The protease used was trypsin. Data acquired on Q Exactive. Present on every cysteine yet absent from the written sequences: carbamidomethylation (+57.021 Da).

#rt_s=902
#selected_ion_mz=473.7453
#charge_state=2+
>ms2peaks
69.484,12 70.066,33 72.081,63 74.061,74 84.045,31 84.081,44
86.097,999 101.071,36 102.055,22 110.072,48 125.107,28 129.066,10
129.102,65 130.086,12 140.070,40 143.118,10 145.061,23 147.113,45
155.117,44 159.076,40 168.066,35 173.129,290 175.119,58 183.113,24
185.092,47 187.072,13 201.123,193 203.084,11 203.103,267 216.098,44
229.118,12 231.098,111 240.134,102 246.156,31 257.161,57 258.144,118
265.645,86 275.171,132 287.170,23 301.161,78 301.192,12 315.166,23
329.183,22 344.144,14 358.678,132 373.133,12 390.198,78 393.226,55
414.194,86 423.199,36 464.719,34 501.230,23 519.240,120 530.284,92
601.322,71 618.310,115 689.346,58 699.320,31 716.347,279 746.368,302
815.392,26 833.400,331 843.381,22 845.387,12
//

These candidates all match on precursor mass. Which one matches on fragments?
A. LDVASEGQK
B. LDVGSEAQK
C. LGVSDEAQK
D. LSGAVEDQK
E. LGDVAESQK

LSGAVEDQK (D). Matched b and y fragment ions: 4 for A, 4 for B, 3 for C, 11 for D and 3 for E.

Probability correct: 0.99
Marked peaks:
m/z 147.113: y1
m/z 275.171: y2
m/z 390.198: y3
m/z 519.240: y4
m/z 618.310: y5
m/z 689.346: y6
m/z 746.368: y7
m/z 833.400: y8
m/z 201.123: b2
m/z 258.144: b3
m/z 329.183: b4
m/z 129.102: y1-H2O
m/z 130.086: y1-NH3
m/z 257.161: y2-H2O
m/z 501.230: y4-H2O
m/z 815.392: y8-H2O
m/z 183.113: b2-H2O
m/z 240.134: b3-H2O
m/z 173.129: a2
m/z 129.066: GA internal
m/z 145.061: SG internal
m/z 216.098: SGA internal
m/z 229.118: VE internal
m/z 315.166: SGAV internal
m/z 344.144: VED internal
m/z 373.133: EDQ internal
m/z 72.081: imm(V)
m/z 84.045: imm(E-H2O)
m/z 84.081: imm(K-NH3)
m/z 86.097: imm(L/I)
m/z 101.071: imm(Q)
m/z 102.055: imm(E)